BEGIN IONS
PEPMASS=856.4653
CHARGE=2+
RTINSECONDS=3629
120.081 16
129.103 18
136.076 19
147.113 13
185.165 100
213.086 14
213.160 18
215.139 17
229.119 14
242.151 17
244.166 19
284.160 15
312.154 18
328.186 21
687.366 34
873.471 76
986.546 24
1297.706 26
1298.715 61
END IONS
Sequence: VIDSPDVLSVINDTPK
How sure: near certain
Next best: n/a
Molecular formula: C75H126N18O27
Calculated mass: 1710.9040 Da
Matched intensity: 73%
Bonds covered: 8 of 15
Protein match: 26S proteasome non-ATPase regulatory subunit 6 (psmD6, Q55C75)
Location: 233-248
Neutral mass: 1710.916 Da
Order taken from the database: V1-I2, P5-V7, S9-V10, I11-T14
Labelled peaks:
ion	m/z
a2	185.165
y8	873.471
y6	687.366
y12	1297.706
y9	986.546
b3	328.186
y2	244.166
int. PDV	312.154
y1-H2O	129.103
b2	213.160
int. PD	213.086
int. ID	229.119
y1	147.113

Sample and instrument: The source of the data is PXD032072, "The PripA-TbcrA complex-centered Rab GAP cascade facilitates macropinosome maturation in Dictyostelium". The sample was taken from Dictyostelium discoideum. The study identifies the PripA-TbcrA complex acting as a Rab GAP cascade during macropinosome maturation in Dictyostelium. Proteins bound to PripA-GFP were pulled down with anti-GFP beads, separated by SDS-PAGE, and each lane was cut into three slices for LC-MS/MS. Digestion was done with trypsin. Instrument: Q Exactive, HCD.